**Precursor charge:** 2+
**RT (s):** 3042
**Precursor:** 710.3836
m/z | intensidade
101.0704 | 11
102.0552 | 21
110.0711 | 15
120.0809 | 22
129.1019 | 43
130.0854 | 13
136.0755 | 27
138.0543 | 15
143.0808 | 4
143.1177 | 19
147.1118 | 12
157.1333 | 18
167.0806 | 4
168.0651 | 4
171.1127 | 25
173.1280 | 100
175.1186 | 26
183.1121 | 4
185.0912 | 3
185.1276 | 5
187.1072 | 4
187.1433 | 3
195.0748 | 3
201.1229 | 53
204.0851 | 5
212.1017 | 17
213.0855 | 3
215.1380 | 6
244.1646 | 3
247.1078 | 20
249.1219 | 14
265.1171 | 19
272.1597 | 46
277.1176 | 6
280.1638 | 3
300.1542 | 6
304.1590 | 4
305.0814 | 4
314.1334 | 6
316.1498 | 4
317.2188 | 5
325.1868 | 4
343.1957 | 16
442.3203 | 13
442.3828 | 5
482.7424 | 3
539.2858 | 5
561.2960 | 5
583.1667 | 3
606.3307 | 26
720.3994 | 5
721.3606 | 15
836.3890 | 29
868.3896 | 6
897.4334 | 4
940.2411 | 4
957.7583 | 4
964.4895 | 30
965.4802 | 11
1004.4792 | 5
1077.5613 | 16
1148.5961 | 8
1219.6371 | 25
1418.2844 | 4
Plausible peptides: {"SIAALKDDFNGLR": 0.99}
Modified residues: none | Formula: C62H102N18O20 | Mass error: +0.6 ppm | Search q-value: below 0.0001 | Protein match: Ribosome-recycling factor (frr, A0AA87TEF2) | Precursor neutral mass: 1418.753 Da | Order not fixed by the main ion series: S1-I2, F9-L12
Peak assignments: y1 175.1186; y5 606.3307; y6 721.3606; y7 836.3890; y8 964.4895; y8++ 482.7424; y9 1077.5613; y9++ 539.2858; y10 1148.5961; y11 1219.6371; b2 201.1229; b3 272.1597; b4 343.1957; b2-H2O 183.1121; b4-H2O 325.1868; a2 173.1280; a3 244.1646; int(AA) 143.0808; int(GL-CO) 143.1177; int(GL) 171.1127; imm F 120.0809
Likely co-fragmented peptide: AIDHGIM(ox)NPNITDGQFAGLK [z=3] - y1 147.1118; b2 185.1276; b3 300.1542; y3 317.2188; y7 720.3994; b8 868.3896

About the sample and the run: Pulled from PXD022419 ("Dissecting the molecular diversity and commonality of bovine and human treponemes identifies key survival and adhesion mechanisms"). Conditions of this sample: material: cell pellet. Digestion enzyme: trypsin. Instrument for these spectra: Q Exactive.